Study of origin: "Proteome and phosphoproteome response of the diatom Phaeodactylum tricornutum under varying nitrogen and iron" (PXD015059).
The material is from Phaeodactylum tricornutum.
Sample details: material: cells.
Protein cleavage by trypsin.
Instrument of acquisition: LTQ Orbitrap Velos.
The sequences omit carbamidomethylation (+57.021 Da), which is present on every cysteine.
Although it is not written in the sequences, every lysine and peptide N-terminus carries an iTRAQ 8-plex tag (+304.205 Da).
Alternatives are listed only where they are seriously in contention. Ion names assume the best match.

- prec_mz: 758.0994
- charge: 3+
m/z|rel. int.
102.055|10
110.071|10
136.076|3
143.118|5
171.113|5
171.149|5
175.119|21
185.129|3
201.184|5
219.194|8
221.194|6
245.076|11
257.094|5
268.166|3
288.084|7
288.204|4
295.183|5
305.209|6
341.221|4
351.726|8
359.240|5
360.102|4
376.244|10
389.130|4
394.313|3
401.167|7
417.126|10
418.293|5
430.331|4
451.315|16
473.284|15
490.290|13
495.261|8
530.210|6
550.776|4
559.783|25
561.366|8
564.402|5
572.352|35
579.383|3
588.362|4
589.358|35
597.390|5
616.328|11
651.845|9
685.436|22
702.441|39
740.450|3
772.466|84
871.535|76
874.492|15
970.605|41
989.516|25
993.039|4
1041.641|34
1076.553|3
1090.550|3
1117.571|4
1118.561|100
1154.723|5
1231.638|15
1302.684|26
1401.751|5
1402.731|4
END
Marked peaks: {"175.119": "y(1) +R", "288.204": "y(2) +L", "359.240": "y(3) +A", "473.284": "y(4) +N", "572.352": "y(5) +V", "685.436": "y(6) +L", "772.466": "y(7) +S", "871.535": "y(8) +V", "970.605": "y(9) +V", "1041.641": "y(10) +A", "1154.723": "y(11) +L", "376.244": "b(1) +A", "490.290": "b(2) +N", "589.358": "b(3) +V", "702.441": "b(4) +L", "874.492": "b(6) +GD", "989.516": "b(7) +D", "1118.561": "b(8) +E", "1231.638": "b(9) +L", "1302.684": "b(10) +A", "1401.751": "b(11) +V", "561.366": "a(3)", "143.118": "int LG-CO", "171.113": "int LG", "185.129": "int LA", "245.076": "int DE", "288.084": "int GDD", "360.102": "int DDE", "401.167": "int LGDD", "417.126": "int GDDE", "102.055": "Imm-E"}
Peptide call: ANVLGDDELAVVSLVNALR (99%)
Modifications: only the fixed ones
Theoretical neutral mass: 2271.2741 Da
Precursor mass error: +1.0 ppm